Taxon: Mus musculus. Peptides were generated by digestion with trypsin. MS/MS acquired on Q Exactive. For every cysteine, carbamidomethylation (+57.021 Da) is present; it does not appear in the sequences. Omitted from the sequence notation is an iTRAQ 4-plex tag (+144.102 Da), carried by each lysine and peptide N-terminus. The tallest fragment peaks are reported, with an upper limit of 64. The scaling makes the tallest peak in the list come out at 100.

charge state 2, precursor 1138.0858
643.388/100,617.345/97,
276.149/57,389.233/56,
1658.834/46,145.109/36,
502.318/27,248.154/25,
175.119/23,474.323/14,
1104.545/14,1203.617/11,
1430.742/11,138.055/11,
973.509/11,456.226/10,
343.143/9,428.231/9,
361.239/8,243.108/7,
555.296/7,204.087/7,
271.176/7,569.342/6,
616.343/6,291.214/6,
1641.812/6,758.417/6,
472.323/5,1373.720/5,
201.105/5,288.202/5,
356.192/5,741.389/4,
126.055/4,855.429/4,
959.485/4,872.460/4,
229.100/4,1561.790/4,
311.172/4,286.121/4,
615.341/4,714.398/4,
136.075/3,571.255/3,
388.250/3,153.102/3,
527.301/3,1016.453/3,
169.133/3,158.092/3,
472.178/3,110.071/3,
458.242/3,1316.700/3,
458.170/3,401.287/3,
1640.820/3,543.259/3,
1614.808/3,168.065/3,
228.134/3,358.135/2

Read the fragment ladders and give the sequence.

The neutral mass of the precursor (m/z 1138.0858, 2+) is 2274.157 Da.

y series (read from the C-terminus; start 19.018, water plus a proton):
y1 175.119: +156.101 = R
y2 288.202: +113.083 = L/I
y3 401.287: +113.085 = L/I
y4 472.323: +71.036 = A
y6 643.388: +171.065 = a gap (could be G + N, in either order)
y7 758.417: +115.029 = D
y8 872.460: +114.043 = N
y9 973.509: +101.049 = T
y10 1104.545: +131.036 = M
y11 1203.617: +99.072 = V
y12 1316.700: +113.083 = L/I
y13 1373.720: +57.020 = G
y14 1430.742: +57.022 = G
y15 1561.790: +131.048 = M
y16 1658.834: +97.044 = P
The gap from the last y ion to the whole peptide (MH+) is 616.33, which corresponds to an unread stretch

We read the b series from the N-terminus, starting from a proton (1.007):
b1 276.149: +275.142 = M with the terminal +144.10
b2 389.233: +113.084 = L/I
b3 502.318: +113.085 = L/I
b4 617.345: +115.027 = D
b5 714.398: +97.053 = P
b 959.485: +245.087 = a gap (could be M + N, in either order)

Reading, N- to C-terminus: MLLDPMGGLVMTND<gap 171.065>ALLR (unresolved stretches are given as masses). L stands for leucine or isoleucine, which have the same mass.

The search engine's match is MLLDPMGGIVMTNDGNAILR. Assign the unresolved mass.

GN weighs 171.064, for the gap of 171.065.
Calculated mass 2274.166 Da; observed 2274.157 Da.

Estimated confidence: very strong, 99%
What each peak is:
175.119,y1
288.202,y2
401.287,y3
472.323,y4
643.388,y6
758.417,y7
872.460,y8
973.509,y9
1104.545,y10
1203.617,y11
1316.700,y12
1373.720,y13
1430.742,y14
1561.790,y15
1658.834,y16
276.149,b1
389.233,b2
502.318,b3
617.345,b4
714.398,b5
959.485,b8
158.092,y1-NH3
271.176,y2-NH3
569.342,y5-NH3
741.389,y7-NH3
855.429,y8-NH3
1640.820,y16-H2O
1641.812,y16-NH3
248.154,a1
361.239,a2
474.323,a3
201.105,internal-PM-CO
228.134,internal-GGI
229.100,internal-PM
243.108,internal-GNA
286.121,internal-PMG
343.143,internal-PMGG
356.192,internal-GNAI
358.135,internal-DGNA
456.226,internal-PMGGI
555.296,internal-PMGGIV
145.109,cleaved tag